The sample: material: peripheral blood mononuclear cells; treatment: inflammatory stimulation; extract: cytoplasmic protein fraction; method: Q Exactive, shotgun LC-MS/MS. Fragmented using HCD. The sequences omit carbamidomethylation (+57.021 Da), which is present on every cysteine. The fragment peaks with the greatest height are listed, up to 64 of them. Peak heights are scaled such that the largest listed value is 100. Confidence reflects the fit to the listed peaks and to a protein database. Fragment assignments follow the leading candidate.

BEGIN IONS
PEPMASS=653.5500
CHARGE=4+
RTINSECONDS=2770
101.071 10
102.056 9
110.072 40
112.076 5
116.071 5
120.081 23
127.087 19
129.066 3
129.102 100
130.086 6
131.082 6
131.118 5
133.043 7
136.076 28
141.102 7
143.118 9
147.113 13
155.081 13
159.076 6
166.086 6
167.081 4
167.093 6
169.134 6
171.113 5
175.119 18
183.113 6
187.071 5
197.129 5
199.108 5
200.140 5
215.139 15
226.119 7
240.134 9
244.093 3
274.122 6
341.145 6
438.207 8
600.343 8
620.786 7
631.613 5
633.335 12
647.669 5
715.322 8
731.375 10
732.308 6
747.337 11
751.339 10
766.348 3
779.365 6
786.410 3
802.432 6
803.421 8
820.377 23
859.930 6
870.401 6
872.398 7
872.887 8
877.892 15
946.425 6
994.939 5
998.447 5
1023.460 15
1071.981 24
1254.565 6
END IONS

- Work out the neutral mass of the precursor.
  2610.171 Da, where the mass equals 4 times (m/z − 1.00728).

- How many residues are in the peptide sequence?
  The peptide is 25 residues long.

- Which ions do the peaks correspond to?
  110.072  H immonium
136.076  Y immonium
1071.981  y20²⁺
120.081  F immonium
820.377  y15²⁺
877.892  y16²⁺
1023.460  y19²⁺
747.337  y21³⁺
101.071  Q immonium
102.056  E immonium
226.119  b5-H2O²⁺
166.086  y1
870.401  y7
946.425  y17²⁺
1254.565  y11
183.113  b2-NH3
341.145  internal ADGP
994.939  y18²⁺
200.140  b2
766.348  y22³⁺
244.093  internal ADG

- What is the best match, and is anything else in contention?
  KADGPPGPHDGGDRPSAEARQDAYF
ID confidence: 0.90
Other candidates: n/a

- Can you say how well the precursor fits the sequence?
  Calculation gives m/z 653.5535, hence an error of -5.3 ppm.

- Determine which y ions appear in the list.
  y1, y7, y11, y15, y16, y17, y18, y19, y20, y21 and y22.

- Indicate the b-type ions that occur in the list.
  b2.

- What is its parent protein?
  TBC1 domain family member 10B (TBC1D10B, Q4KMP7), residues 784 to 808.